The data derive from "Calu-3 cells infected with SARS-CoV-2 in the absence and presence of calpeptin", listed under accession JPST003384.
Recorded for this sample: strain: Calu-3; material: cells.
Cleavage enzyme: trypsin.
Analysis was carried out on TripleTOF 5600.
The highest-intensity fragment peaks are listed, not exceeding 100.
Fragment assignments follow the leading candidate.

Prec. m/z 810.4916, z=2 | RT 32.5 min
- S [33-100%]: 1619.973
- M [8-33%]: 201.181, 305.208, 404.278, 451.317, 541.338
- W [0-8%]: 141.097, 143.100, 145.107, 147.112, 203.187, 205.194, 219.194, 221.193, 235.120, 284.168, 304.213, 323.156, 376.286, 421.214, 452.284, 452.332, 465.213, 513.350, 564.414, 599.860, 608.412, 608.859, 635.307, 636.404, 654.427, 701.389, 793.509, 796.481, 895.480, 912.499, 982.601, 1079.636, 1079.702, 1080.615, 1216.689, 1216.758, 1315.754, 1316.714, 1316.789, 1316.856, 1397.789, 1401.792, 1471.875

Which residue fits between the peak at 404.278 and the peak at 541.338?
The residue mass of histidine (H) is 137.059, which matches the gap of 137.060.

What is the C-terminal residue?
Lysine (K)

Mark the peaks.
451.317 [y1 +K[iTRAQ8plex]] | 796.481 [y4 +TMI] | 982.601 [y6 +VS] | 1079.636 [y7 +P] | 1216.689 [y8 +H] | 608.859 [y8^2] | 404.278 [b1 +[iTRAQ8plex]-V] | 541.338 [b2 +H] | 599.860 [y8-H2O^2] | 376.286 [a1] | 513.350 [a2] | 1619.973 [p]

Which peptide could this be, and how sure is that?
  [iTRAQ8plex]-VHPVSTMIK[iTRAQ8plex] - 99%